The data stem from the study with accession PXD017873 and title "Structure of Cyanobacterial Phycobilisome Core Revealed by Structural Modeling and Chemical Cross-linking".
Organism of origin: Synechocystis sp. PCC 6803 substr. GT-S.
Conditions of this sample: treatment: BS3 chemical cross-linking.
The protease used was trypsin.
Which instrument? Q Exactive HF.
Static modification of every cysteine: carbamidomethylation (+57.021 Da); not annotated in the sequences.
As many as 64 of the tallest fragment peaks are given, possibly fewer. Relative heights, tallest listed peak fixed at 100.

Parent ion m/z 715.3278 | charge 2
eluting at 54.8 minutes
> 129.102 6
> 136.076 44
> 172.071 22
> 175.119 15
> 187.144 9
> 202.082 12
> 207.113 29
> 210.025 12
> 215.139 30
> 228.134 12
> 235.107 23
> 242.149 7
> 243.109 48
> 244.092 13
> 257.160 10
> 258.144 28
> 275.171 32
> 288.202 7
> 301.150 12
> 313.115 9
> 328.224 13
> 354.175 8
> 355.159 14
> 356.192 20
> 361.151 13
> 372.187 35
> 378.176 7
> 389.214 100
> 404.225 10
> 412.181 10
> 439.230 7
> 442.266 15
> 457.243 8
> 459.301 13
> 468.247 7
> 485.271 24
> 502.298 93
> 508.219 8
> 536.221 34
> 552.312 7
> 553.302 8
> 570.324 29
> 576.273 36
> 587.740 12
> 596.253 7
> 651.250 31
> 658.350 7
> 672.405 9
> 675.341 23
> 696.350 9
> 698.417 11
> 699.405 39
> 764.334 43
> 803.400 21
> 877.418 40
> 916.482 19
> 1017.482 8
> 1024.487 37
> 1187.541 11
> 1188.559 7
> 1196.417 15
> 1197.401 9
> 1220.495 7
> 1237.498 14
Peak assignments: y1 +R at 175.119, y5 at 536.221, y6 +D at 651.250, y7 +L at 764.334, y8 +L at 877.418, y9 +F at 1024.487, y10 +Y at 1187.541, b2 +GN at 172.071, b3 +A at 243.109, imm(Y) at 136.076
Interpretation: GNAYFLLDGCGSR (0.99)
Mods: only the fixed ones | Elemental formula: C61H92N18O20S | From protein: Slr2004 protein (slr2004, P73837) | Taxon: Synechocystis sp. | Order not shown by the fragments: G1-N2, G9-S12